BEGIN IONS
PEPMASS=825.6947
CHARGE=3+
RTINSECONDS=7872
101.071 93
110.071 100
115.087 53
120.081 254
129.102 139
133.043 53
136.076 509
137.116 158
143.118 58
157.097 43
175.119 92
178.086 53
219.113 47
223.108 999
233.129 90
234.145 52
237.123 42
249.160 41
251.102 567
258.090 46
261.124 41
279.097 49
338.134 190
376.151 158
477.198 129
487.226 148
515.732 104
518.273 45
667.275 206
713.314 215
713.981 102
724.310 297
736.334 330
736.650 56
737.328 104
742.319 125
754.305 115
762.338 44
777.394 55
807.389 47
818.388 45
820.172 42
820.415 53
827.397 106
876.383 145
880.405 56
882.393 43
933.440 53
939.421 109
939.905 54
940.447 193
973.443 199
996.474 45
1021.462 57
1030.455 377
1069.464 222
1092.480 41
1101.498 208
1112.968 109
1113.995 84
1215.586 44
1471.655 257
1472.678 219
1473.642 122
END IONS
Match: SYSPYDYQPC[Carbamidomethyl]LAGPNQ[Deamidated]DFHSK (fairly high, 85%) / SYSPYDYQPC[Carbamidomethyl]LAGPN[Deamidated]QDFHSK (very low, 10%)
The site of the modification is ambiguous.
Matched intensity: 69% | Bond coverage: 11 of 20 | Organism: Homo sapiens | Neutral mass: 2474.062 Da
Ion assignments for the first candidate:
101.071: immonium Q
110.071: immonium H
120.081: immonium F
129.102: y_1-H2O
133.043: immonium C(cam)
136.076: immonium Y
223.108: a_2
233.129: internal PY-CO
234.145: y_2
251.102: b_2
258.090: internal PC[Carbamidomethyl]
261.124: internal PY
279.097: internal YD
338.134: b_3
376.151: internal PYD
487.226: y_8 2+
515.732: y_9 2+
518.273: y_4
667.275: internal PYDYQ
713.314: y_18 3+
736.334: y_13 2+
742.319: y_19 3+
762.338: y_6
876.383: y_7
939.421: y_16 2+
973.443: y_8
1030.455: y_9
1069.464: y_18 2+
1101.498: y_10
1112.968: y_19 2+
1471.655: y_13

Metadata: Organism: Homo sapiens. Sample details: material: prostate tissue (FFPE radical prostatectomy); extract: whole cell protein extract, SAX fractionated; method: Super-SILAC spike-in reference, Q Exactive. Protease: trypsin. Ion dissociation was performed by HCD.